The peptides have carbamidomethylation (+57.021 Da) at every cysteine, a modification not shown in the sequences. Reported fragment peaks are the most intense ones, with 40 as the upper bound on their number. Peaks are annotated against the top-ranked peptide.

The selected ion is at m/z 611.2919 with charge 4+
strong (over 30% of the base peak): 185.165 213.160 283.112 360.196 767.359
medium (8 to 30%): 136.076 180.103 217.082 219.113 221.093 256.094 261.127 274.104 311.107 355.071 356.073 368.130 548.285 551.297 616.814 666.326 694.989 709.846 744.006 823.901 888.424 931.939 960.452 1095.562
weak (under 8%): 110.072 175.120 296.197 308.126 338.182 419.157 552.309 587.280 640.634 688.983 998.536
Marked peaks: [(175.120, "y1"), (338.182, "y2"), (551.297, "y4"), (666.326, "y5"), (1095.562, "y9"), (548.285, "y9^2"), (616.814, "y10^2"), (709.846, "y12^2"), (767.359, "y13^2"), (823.901, "y14^2"), (888.424, "y15^2"), (931.939, "y16^2"), (960.452, "y17^2"), (640.634, "y17^3"), (694.989, "y18^3"), (744.006, "y19^3"), (213.160, "b2"), (360.196, "b3"), (296.197, "b3-64"), (185.165, "a2"), (217.082, "int. SE"), (221.093, "int. YG"), (256.094, "int. GSE-18"), (261.127, "int. LM[+15.9949]"), (274.104, "int. GSE"), (283.112, "int. M[+15.9949]Y-28"), (308.126, "int. YGS"), (311.107, "int. M[+15.9949]Y"), (368.130, "int. M[+15.9949]YG"), (110.072, "imm(H)"), (136.076, "imm(Y)")]
Top candidate: VLM[+15.9949]YGSELDADHPGFKDNVYR (0.99)
Chemical formula: C108H160N28O35S
Theoretical neutral mass: 2441.1322 Da
Neutral mass: 2441.138 Da
Stretches of unproven order: V1-L2, A10-D11, P13-K16, N18-V19

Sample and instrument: Sample origin: Homo sapiens. Proteins were digested with trypsin. Fragmentation: HCD.